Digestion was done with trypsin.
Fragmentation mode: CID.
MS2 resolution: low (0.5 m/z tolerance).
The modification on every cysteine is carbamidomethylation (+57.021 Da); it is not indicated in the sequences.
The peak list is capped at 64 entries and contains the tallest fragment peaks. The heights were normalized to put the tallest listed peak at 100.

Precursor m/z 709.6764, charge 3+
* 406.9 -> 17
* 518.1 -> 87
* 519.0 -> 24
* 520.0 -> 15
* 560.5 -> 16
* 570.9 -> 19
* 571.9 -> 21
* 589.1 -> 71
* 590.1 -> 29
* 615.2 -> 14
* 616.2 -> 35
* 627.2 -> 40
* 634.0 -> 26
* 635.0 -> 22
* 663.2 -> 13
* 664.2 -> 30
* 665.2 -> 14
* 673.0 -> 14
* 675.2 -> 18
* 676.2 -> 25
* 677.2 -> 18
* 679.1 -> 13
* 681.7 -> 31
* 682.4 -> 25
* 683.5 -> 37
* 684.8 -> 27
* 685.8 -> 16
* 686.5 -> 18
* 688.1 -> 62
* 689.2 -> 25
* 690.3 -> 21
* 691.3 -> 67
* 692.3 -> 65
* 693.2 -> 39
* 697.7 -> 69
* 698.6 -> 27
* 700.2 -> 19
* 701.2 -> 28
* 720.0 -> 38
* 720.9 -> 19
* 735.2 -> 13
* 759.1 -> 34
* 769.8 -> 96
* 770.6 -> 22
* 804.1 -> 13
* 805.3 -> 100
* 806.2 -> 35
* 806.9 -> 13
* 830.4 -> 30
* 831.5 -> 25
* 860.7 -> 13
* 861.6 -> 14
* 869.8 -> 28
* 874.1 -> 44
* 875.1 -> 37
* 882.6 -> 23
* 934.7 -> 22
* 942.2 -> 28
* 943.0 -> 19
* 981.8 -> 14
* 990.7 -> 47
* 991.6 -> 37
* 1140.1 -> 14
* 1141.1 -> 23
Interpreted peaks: 406.9 [b3], 518.1 [y4], 519.0 [y4 M+1], 589.1 [y5], 590.1 [y5 M+1], 627.2 [b10(2+)], 634.0 [b5], 684.8 [b11(2+)], 688.1 [y6], 689.2 [y6 M+1], 720.0 [b12(2+)], 735.2 [b6], 759.1 [y7], 769.8 [b13(2+)], 805.3 [b14(2+)], 860.7 [y15(2+) or b15-H2O(2+)], 869.8 [b15(2+)], 874.1 [y8], 934.7 [b16(2+)], 942.2 [y16(2+)], 981.8 [b17-H2O(2+)], 990.7 [b17(2+)]
Peptide matches:
1) DQYLNTEEFLDAVAEELK	high, 99%
Mods: none
Elemental formula: C94H143N21O35
Monoisotopic mass: 2126.0055 Da
Precursor mass error: +0.9 ppm
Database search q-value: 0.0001